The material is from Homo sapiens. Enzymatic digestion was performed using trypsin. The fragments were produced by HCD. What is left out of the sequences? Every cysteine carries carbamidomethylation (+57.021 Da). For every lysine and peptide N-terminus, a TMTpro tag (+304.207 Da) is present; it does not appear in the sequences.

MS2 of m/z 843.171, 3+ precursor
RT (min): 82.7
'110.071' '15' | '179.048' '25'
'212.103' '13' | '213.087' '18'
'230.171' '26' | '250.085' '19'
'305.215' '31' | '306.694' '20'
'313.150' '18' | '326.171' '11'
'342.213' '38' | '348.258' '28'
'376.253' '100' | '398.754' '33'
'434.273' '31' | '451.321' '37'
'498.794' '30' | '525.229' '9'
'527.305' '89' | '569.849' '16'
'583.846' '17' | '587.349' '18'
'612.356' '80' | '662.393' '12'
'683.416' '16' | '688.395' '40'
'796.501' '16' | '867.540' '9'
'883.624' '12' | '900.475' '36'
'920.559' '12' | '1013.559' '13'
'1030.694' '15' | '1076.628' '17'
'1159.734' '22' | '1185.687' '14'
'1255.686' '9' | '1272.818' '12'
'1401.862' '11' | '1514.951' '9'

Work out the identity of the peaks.
| m/z | ion |
|---|---|
| 451.32 | y1 +K |
| 883.62 | y2 +K |
| 1030.69 | y3 +F |
| 1159.73 | y4 +E |
| 1272.82 | y5 +I |
| 1401.86 | y6 +E |
| 1514.95 | y7 +L |
| 920.56 | y10^2 +PDI |
| 1076.63 | y13^2 +PNT |
| 376.25 | b1 +A |
| 587.35 | b3 +PN |
| 688.40 | b4 +T |
| 900.48 | b6 +PD |
| 1013.56 | b7 +I |
| 1255.69 | b9 +LE |
| 348.26 | a1 |
| 313.15 | PNT internal |
| 326.17 | PDI internal |
| 525.23 | PNTPD internal |
| 305.22 | cleaved tag |

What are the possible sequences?
1) APNTPDILEIEFKK	near certain

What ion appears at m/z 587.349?
The identity of the m/z 587.349 peak is b3: the first 3 residues (APN), charge 1+.

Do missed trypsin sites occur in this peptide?
1 skipped, after K13.

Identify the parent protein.
Argininosuccinate synthase (ASS1, P00966), residues 216 to 229.

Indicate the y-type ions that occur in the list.
y1, y2, y3, y4, y5, y6, y7, y10 and y13.